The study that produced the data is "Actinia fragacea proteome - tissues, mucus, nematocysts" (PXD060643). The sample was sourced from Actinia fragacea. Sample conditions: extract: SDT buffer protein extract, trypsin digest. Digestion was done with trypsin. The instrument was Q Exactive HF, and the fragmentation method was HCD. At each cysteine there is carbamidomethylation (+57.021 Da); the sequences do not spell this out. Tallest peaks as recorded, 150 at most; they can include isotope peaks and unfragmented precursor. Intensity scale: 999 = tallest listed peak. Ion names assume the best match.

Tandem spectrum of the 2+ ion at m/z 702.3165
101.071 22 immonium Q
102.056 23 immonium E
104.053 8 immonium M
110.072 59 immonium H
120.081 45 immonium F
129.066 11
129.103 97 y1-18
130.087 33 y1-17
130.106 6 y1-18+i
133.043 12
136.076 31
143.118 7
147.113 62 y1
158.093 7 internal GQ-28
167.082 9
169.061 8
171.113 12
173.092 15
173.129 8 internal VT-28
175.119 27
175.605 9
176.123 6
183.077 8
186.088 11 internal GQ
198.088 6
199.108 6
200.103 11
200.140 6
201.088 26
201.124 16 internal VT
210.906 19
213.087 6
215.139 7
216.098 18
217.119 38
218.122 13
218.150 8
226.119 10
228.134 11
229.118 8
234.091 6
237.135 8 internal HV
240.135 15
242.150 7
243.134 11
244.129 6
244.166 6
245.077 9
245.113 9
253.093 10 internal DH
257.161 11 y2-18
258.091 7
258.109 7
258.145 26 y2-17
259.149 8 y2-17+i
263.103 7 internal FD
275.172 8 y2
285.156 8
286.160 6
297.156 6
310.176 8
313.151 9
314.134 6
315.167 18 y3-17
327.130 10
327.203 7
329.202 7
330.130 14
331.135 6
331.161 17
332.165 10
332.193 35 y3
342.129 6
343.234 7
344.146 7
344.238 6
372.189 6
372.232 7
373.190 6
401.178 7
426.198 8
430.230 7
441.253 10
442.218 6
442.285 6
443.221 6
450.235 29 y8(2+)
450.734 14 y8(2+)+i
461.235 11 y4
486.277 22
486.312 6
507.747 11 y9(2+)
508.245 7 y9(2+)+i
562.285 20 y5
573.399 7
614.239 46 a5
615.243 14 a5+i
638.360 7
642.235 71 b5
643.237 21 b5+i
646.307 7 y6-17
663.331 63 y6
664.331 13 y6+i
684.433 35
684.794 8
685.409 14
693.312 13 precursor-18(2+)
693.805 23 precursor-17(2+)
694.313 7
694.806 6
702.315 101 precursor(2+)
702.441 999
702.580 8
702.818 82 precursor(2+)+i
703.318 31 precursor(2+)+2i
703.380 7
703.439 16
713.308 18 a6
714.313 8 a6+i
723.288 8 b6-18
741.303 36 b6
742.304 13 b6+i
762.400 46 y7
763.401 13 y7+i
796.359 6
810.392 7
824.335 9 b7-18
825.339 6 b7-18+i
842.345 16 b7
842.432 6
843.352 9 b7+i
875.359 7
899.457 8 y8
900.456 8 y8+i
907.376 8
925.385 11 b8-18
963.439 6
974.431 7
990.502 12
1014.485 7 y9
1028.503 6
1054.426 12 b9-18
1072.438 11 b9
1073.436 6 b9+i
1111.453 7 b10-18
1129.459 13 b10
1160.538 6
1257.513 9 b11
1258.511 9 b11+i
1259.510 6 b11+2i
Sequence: (pyro)-QMFDHVTTEGQK
P(correct): 99%
Elemental formula: C60H90N16O21S
Theoretical neutral mass: 1402.6187 Da
Share of listed intensity explained: 43%
Protein: Nesprin-1-like (LOC116308019, A0A6P8J3K3)